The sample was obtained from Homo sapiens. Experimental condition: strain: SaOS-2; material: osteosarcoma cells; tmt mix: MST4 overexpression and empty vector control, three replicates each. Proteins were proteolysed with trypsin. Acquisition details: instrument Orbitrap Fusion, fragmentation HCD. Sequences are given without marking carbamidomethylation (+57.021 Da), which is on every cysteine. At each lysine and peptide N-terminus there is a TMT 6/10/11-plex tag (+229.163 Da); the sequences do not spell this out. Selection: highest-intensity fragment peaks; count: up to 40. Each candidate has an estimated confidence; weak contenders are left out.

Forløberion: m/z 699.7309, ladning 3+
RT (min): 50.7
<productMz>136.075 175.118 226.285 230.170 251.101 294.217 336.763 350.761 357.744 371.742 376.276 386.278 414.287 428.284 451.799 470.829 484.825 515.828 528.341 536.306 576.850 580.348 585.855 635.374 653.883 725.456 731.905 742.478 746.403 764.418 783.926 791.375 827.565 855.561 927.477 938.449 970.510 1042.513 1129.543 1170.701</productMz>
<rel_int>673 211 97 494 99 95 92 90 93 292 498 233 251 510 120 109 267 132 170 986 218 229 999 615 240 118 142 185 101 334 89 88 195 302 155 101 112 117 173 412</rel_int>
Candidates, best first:
1) RGVVTLLSDYEVCK 99%
Modified residues: only the fixed ones | Chemical formula: C87[13C]8H159N21[15N]2O27S | Theoretical neutral mass: 2096.1706 Da | Error: +0.1 ppm | Matched intensity: 76% | Source protein: mRNA turnover protein 4 homolog (MRTO4, Q9UKD2) | Location: 164-177 | Species: Homo sapiens | Observed mass: 2096.171 Da
Labelled peaks: 136.075 (immonium Y), 230.170 (intact tag), 371.742 (b5^2), 376.276 (y1), 428.284 (b6^2), 484.825 (b7^2), 528.341 (b8^2), 536.306 (y2), 576.850 (b9-H2O^2), 585.855 (b9^2), 635.374 (y3), 725.456 (b5-NH3), 731.905 (b11^2), 742.478 (b5), 746.403 (y4-H2O), 764.418 (y4), 827.565 (a6), 855.561 (b6), 927.477 (y5), 1042.513 (y6), 1129.543 (y7), 1170.701 (b9)